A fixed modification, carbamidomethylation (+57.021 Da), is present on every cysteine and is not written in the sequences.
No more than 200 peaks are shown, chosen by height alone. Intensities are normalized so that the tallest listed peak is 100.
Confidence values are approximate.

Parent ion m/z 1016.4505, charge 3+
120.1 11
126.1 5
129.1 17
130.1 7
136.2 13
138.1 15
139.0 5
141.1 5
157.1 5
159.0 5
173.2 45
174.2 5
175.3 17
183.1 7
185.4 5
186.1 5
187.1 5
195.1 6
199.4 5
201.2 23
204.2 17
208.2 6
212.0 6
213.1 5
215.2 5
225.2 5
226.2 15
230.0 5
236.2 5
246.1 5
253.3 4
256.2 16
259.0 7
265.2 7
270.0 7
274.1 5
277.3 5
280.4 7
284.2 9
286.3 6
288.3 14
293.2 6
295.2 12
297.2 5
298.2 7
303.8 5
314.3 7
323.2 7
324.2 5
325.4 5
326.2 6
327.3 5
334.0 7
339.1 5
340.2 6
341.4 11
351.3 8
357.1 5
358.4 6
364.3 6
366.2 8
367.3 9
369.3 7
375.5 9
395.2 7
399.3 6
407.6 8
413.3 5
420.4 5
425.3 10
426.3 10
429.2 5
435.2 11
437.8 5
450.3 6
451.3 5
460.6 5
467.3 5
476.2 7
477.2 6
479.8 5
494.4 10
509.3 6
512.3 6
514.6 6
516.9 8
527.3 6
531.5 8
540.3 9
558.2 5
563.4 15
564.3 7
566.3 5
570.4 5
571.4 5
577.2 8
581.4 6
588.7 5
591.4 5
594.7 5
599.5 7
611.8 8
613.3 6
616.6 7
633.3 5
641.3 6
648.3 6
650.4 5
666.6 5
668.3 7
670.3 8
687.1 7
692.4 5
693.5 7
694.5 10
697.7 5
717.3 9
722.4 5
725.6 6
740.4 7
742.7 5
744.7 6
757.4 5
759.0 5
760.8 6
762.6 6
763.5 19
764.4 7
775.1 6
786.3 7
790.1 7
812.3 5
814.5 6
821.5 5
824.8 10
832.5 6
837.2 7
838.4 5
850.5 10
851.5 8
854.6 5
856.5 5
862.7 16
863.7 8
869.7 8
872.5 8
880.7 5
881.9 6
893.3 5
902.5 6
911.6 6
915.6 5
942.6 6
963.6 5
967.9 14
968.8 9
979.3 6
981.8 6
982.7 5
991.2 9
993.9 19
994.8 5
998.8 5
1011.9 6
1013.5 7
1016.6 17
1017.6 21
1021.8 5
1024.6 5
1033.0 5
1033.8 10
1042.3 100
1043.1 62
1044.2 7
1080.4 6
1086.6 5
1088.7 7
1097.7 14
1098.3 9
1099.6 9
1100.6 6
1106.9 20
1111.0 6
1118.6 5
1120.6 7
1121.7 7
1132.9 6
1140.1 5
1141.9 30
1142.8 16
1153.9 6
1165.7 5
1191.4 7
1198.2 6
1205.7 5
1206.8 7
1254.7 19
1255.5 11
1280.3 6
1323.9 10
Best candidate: unassigned
Neutral mass: 3046.330 Da

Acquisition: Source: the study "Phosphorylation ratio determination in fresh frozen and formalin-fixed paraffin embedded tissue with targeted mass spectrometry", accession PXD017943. Organism(s): Homo sapiens. Experimental condition: material: fresh frozen brain tissue; clinical group: normal brain. Analysis was carried out on Orbitrap Fusion Lumos. Fragments were measured at unit resolution, so match them within 0.5 m/z.